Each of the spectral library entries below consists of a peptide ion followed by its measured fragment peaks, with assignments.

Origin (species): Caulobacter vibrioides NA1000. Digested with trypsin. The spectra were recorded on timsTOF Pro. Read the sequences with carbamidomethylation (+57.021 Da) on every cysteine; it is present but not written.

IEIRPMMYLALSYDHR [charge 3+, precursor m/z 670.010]
312.178	26	y2
339.154	14	y5^2
423.231	6	?
427.198	5	y3
428.206	5	?
436.228	5	b7^2
503.763	17	?
561.775	4	?
579.284	5	?
583.626	6	?
590.268	20	y4
599.258	5	?
609.822	6	b10^2
610.324	12	?
629.329	6	?
633.298	5	?
647.818	5	?
660.278	5	y5-NH3
661.334	5	?
677.296	100	y5
740.413	31	b6
774.367	6	?
790.385	55	y6
792.379	5	?
826.898	5	y13^2
843.418	12	y7-H2O
843.463	9	?
861.418	56	y7
871.454	44	b7
975.500	11	?
1034.515	79	b8
1106.562	13	?
1147.598	35	b9
1218.645	9	b10
1220.630	7	?
1221.601	5	?
1259.641	5	?
1339.623	8	?
1894.906	9	y15
2008.014	42	parent
ID confidence: confident

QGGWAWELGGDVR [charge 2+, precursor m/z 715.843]
274.187	21	y2
372.168	8	int GGWA
383.183	4	?
384.167	31	?
401.191	16	a4
411.209	6	?
412.161	57	b4-NH3
429.188	8	b4
430.198	5	?
446.237	14	y4
456.200	5	?
482.214	6	b5-H2O
483.198	28	b5-NH3
500.225	28	b5
503.258	59	y5
531.291	8	?
572.273	6	?
616.342	52	y6
625.311	8	?
646.321	13	?
669.279	15	b6-NH3
671.334	12	?
726.367	5	?
745.382	80	y7
759.400	24	?
797.340	6	b7-H2O
798.314	12	b7-NH3
815.348	4	b7
858.457	6	?
858.480	5	?
913.432	5	?
931.464	75	y8
942.448	9	?
972.510	9	?
1002.501	50	y9
1139.479	6	?
1201.618	4	?
1245.617	10	?
1412.674	100	?
1432.720	30	?
ID confidence: confident